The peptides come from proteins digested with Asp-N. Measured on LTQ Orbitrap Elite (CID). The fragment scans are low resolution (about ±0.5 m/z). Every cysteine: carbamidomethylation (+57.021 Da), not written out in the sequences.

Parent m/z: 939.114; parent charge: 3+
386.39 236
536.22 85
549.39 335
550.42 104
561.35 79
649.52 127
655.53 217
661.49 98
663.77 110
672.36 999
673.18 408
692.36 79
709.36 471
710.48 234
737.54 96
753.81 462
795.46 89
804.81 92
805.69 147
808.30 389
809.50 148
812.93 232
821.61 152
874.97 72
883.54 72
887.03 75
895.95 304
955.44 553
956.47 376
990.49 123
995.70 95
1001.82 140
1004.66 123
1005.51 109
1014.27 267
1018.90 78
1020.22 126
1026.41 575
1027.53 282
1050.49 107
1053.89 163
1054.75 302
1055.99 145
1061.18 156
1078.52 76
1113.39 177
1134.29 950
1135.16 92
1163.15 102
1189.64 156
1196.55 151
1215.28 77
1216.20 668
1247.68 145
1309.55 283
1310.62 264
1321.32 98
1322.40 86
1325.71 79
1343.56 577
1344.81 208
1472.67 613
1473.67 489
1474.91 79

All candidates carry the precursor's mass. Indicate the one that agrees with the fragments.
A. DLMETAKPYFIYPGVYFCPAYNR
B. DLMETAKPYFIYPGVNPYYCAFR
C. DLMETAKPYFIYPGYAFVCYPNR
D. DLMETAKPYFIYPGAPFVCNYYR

C, that is, DLMETAKPYFIYPGYAFVCYPNR.

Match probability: 0.99
Annotated peaks: y4 at 549.39, y5 at 709.36, y6 at 808.30, y7 at 955.44, y8 at 1026.41, y9 at 1189.64, y11 at 1343.56, y11^2 at 672.36, y12^2 at 753.81, y16^2 at 1014.27, y17^2 at 1078.52, y18^2 at 1113.39, b10 at 1196.55, b11 at 1309.55, b11^2 at 655.53, b12 at 1472.67, b17^2 at 1004.66, b18^2 at 1053.89, b19^2 at 1134.29, b22^2 at 1321.32, y5-17 at 692.36, y14-18^2 at 874.97, b14-18^2 at 804.81, y4+i at 550.42, y5+i at 710.48, y6+i at 809.50, y7+i at 956.47, y8+i at 1027.53, b11+i at 1310.62, b12+i at 1473.67